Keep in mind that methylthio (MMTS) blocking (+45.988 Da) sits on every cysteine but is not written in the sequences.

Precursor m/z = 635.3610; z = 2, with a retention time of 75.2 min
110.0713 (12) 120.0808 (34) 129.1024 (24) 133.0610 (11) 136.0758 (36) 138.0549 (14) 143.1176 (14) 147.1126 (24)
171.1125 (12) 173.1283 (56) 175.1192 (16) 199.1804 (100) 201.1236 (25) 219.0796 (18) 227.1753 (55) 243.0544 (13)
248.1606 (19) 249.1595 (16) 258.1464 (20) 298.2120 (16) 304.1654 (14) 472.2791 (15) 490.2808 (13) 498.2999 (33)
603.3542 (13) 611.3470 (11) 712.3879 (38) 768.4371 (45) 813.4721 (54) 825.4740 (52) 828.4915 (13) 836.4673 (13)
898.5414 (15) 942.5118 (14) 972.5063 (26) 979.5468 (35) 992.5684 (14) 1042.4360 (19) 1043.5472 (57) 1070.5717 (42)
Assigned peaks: y1 (147.1126), y2 (248.1606), y5 (611.3470), y6 (712.3879), y7 (825.4740), y8 (972.5063), y9 (1043.5472), b2 (227.1753), b3 (298.2120), y1-18 (129.1024), y9-64 (979.5468), a2 (199.1804), AM[Oxidation] internal (219.0796), imm Y (136.0758)
Sequence: LLAM[Oxidation]LTTYVTK
Posterior probability: 99%
Close rivals: none in contention
Modified residues: oxidation on M4
Error: +1.9 ppm
Share of listed intensity explained: 48%
Backbone bonds with an ion: 7 of 10
Likely also present: SLGAEPLEVDLK (2+, m/z 635.85): b2 (201.1236), b3 (258.1464), y7 (813.4721), y8 (942.5118), y10 (1070.5717)

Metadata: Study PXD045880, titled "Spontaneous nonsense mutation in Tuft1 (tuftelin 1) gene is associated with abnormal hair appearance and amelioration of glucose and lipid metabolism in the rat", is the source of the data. The sample was taken from Rattus norvegicus. Sample conditions: strain: BXH6 recombinant inbred; material: liver; genotype: Tuft1 nonsense mutant. Digestion of the proteins employed trypsin. Which instrument and fragmentation? Orbitrap Exploris 480 and HCD.